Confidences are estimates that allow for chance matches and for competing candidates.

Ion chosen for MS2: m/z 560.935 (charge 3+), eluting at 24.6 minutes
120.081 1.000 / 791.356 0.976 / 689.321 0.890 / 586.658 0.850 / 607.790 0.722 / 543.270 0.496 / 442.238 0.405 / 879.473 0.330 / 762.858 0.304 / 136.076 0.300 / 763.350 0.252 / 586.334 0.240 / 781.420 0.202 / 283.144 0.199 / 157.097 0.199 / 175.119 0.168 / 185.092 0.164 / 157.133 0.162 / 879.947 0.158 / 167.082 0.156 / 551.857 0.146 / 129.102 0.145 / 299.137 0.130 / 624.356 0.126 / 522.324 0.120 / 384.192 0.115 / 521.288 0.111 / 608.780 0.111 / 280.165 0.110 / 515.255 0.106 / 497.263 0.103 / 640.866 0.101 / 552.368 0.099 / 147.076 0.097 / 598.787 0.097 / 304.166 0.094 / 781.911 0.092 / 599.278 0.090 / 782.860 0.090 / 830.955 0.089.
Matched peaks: 120.08 -> Imm-F; 129.10 -> a2; 136.08 -> Imm-Y; 157.10 -> b2; 175.12 -> y1; 304.17 -> b3; 384.19 -> y7-NH3²⁺; 442.24 -> y8²⁺; 543.27 -> y10²⁺; 598.79 -> y11-H2O²⁺; 599.28 -> y11-NH3²⁺; 607.79 -> y11²⁺; 689.32 -> y12²⁺; 762.86 -> y13²⁺; 782.86 -> y14-NH3²⁺
Suggested sequence: VGFYESDVMGRGHAR
Confidence: secure
Modifications: none; Elemental formula: C72H109N23O22S; Monoisotopic mass: 1679.7838 Da; Matched intensity: 49%; Bonds covered: 6 of 14; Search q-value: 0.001; Source protein: Alpha-2-macroglobulin (A2M, P01023); Taxon: Homo sapiens; Stretches of unproven order: V1-G2, S6-D7, V8-A14

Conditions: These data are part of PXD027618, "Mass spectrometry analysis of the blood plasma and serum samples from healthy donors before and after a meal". Derived from Homo sapiens. Sample details: material: blood serum; clinical group: healthy; extract: endogenous peptides (below 10 kDa ultrafiltrate, C18 desalted). No protease digestion was performed before the peptides were measured. Measurements were performed with Q Exactive HF as the instrument.